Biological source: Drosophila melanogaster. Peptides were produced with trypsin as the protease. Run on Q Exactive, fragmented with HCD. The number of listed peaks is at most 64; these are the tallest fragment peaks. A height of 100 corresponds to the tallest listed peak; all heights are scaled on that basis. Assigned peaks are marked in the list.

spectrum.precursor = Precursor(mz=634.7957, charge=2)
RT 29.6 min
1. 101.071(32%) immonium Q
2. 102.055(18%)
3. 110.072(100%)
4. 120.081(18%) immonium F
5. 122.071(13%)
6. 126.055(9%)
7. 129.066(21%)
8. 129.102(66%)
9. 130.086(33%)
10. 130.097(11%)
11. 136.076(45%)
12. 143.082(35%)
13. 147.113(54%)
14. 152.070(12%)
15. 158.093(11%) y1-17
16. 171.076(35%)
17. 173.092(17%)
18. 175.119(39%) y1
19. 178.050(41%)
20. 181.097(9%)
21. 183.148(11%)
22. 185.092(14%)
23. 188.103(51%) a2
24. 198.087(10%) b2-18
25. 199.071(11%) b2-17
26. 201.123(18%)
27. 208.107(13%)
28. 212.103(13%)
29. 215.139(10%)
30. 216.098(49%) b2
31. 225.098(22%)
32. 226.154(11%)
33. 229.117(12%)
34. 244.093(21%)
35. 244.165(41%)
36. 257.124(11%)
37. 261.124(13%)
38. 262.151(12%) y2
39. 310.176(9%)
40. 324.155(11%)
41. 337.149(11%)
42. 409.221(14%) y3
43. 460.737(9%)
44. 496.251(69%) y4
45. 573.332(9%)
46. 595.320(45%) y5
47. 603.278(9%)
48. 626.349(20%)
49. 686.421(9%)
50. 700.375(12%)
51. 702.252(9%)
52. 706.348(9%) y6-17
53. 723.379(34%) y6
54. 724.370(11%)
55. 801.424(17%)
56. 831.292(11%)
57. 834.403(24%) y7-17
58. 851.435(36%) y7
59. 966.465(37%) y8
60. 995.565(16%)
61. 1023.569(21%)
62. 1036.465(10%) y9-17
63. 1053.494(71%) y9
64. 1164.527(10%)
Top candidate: NTSDQQVSFSR
Reliability: 99%
Monoisotopic mass: 1267.5793 Da
Matched intensity: 39%
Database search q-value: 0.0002
From protein: Inactive peptidyl-prolyl cis-trans isomerase shutdown (shu, Q9W1I9)
Position in protein: 403-413
Protein's organism: Drosophila melanogaster